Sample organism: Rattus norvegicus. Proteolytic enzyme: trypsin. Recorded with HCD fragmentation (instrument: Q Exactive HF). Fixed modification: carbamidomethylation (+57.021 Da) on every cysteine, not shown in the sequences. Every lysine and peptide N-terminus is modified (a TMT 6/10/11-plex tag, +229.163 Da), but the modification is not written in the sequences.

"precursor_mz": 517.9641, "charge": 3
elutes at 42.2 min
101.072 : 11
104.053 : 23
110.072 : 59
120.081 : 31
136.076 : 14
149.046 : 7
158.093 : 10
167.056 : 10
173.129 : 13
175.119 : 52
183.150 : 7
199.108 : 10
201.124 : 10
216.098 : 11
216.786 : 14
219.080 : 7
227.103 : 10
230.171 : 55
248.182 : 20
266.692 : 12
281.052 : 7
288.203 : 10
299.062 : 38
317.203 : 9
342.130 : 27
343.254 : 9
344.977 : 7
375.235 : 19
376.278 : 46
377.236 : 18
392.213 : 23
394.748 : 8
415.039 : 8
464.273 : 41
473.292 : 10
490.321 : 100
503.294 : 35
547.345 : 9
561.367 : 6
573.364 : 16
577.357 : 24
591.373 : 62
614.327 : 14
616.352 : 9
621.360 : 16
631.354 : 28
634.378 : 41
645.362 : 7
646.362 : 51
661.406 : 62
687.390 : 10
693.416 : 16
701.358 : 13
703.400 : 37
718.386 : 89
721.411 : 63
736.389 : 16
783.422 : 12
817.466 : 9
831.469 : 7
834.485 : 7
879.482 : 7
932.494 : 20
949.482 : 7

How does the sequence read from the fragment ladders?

For precursor m/z 517.9641 and charge 3+: neutral mass 1550.870 Da.

For the y series, read from the C-terminus and start from water plus a proton (19.018):
y1 175.119: +156.101 = R
y2 288.203: +113.084 = L/I
y3 375.235: +87.032 = S
y4 503.294: +128.059 = Q
y5 631.354: +128.060 = Q
y6 718.386: +87.032 = S
y7 831.469: +113.083 = L/I
From the final y ion to the full peptide (MH+): 720.41 = an unresolved gap

b fragments, read from the N-terminus, starting with one proton (1.007):
b1 317.203: +316.196 = S with the terminal +229.16
b2 464.273: +147.070 = F
b3 577.357: +113.084 = L/I
b4 634.378: +57.021 = G
b5 721.411: +87.033 = S
b6 834.485: +113.074 = L/I

The spectrum matches SFLGSISQQSIR, whose calculated mass is 1550.862 Da. Note that the steps do not separate L from I.

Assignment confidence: 0.99
Identified fragments: 101.072 Q immonium, 120.081 F immonium, 158.093 y1-NH3, 175.119 y1, 230.171 intact tag, 288.203 y2, 317.203 b1, 375.235 y3, 464.273 b2, 503.294 y4, 577.357 b3, 614.327 y5-NH3, 631.354 y5, 634.378 b4, 693.416 a5, 701.358 y6-NH3, 703.400 b5-H2O, 718.386 y6, 721.411 b5, 831.469 y7, 834.485 b6
Probable second peptide in the scan: FITPEDMNK, charge 3, m/z 518.29; its peaks: 376.278 y1, 490.321 b2, 591.373 b3, 621.360 y3, 736.389 y4, 817.466 b5, 932.494 b6